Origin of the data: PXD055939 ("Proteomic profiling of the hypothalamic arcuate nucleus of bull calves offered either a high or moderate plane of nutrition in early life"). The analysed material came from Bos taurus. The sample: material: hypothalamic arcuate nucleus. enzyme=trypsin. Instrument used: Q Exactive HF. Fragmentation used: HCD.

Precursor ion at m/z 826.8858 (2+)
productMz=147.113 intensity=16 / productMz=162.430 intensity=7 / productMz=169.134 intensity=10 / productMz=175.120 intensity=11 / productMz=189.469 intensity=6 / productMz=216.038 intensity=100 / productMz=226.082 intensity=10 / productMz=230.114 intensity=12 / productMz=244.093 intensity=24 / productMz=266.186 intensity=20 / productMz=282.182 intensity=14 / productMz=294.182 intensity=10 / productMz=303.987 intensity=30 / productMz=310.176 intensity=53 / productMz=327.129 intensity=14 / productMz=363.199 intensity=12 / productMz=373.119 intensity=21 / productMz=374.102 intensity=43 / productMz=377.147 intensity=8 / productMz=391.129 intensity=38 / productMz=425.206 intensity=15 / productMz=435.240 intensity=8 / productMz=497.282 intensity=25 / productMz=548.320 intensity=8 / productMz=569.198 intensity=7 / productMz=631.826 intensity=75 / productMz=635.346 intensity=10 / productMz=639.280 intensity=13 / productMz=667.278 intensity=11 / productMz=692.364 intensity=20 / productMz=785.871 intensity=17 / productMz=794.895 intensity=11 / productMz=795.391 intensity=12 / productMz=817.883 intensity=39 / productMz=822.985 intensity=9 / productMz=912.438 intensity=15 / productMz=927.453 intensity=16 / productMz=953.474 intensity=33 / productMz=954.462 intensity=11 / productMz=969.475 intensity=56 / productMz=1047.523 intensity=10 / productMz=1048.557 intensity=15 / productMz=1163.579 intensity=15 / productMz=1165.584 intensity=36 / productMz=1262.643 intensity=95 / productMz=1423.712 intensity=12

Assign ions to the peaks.
* 147.11 = y1 +K
* 310.18 = y2 +Y
* 425.21 = y3 +D
* 635.35 = y5 +PI
* 692.36 = y6 +G
* 912.44 = y8 +GY
* 969.48 = y9 +G
* 1165.58 = y11 +PV
* 1262.64 = y12 +P
* 631.83 = y12++
* 244.09 = b2 +QD
* 391.13 = b3 +M[Oxidation]
* 226.08 = b2-H2O
* 327.13 = b3-CH4SO
* 373.12 = b3-H2O
* 374.10 = b3-NH3
* 667.28 = b6-NH3
* 817.88 = parent-H2O++
* 294.18 = PPV internal

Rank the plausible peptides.
QDM[Oxidation]PPVGGYGPIDYK (prob. 99%)

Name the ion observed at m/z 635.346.
What appears at m/z 635.346 is y5, namely the last 5 residues (PIDYK), charge 1+.